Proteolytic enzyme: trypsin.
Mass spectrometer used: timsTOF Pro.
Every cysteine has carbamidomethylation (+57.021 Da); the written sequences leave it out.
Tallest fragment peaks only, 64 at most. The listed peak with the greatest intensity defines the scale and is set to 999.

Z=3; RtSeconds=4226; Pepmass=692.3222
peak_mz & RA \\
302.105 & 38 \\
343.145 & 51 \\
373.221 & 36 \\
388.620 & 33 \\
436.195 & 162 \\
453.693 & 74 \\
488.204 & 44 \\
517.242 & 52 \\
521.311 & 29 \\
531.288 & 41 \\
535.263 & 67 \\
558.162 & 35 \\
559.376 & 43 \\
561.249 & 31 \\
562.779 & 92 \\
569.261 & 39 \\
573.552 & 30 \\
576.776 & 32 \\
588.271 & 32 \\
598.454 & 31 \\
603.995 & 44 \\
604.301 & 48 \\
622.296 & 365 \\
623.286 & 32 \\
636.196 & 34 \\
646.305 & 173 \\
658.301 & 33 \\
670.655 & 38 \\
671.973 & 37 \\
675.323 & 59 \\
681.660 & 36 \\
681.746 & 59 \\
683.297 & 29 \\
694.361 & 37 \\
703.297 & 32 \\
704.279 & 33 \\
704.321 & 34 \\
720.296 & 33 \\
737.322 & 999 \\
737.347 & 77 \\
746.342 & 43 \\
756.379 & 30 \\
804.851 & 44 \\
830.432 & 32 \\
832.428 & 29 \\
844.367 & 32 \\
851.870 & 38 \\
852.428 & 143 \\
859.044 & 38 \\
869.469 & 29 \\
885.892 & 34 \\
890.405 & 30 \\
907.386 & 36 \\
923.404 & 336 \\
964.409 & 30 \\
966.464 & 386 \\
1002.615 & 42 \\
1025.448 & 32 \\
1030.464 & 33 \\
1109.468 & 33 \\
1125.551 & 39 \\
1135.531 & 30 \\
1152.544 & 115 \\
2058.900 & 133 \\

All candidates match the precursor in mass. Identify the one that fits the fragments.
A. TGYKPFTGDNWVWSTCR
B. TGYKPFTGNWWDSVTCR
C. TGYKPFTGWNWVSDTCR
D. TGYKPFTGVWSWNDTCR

B
Matched b and y ions: 3 for A, 11 for B, 7 for C and 3 for D.

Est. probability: 0.99
Peak annotations: 373.22 [int(KPF)], 436.20 [y3], 453.69 [y7-NH3++], 517.24 [int(PFTGN)], 535.26 [y4], 576.78 [b10++], 622.30 [y5], 694.36 [b6], 720.30 [y6-NH3], 737.32 [y6], 804.85 [y13-NH3++], 852.43 [b8], 923.40 [y7], 966.46 [b9], 1109.47 [y8], 1135.53 [b10-NH3], 1152.54 [b10]